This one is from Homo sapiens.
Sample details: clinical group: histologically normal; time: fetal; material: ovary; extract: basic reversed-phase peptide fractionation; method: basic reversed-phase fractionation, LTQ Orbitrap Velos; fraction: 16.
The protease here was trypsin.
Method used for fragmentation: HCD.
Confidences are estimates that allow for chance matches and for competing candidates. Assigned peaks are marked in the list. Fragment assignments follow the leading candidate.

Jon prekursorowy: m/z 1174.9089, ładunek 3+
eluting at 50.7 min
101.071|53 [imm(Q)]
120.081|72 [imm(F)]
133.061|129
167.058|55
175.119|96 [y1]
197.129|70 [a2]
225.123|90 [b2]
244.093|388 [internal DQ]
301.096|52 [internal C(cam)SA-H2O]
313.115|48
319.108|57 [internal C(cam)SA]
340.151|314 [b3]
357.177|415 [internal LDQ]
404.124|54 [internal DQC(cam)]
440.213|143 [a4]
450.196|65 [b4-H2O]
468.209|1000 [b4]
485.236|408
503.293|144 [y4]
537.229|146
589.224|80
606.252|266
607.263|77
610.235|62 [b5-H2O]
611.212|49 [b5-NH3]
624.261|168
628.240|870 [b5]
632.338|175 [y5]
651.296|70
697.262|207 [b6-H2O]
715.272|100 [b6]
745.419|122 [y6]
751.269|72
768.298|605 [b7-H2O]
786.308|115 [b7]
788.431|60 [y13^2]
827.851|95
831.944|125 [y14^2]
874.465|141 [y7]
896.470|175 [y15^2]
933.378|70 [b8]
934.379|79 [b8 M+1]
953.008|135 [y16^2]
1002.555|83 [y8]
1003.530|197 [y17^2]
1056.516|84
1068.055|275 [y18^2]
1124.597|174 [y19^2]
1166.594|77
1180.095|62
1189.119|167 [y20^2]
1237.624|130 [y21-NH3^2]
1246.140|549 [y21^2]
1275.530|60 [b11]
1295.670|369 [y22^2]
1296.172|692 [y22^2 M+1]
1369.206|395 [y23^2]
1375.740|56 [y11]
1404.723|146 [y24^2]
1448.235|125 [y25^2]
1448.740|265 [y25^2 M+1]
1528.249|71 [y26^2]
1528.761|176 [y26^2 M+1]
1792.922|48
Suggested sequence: (pyro)-QLDQC(cam)SAFVNEIETIESSLKNMKEIETNLR
Assignment confidence: secure
Modified residues: cyclisation to pyroglutamate on the N-terminus and carbamidomethylation on C5 | Calculated monoisotopic mass: 3521.7018 Da | Precursor mass error: +0.9 ppm | From protein: Utrophin (UTRN, P46939) | Order taken from the database: Q1-L2, S18-L19, K20-M22, T27-L29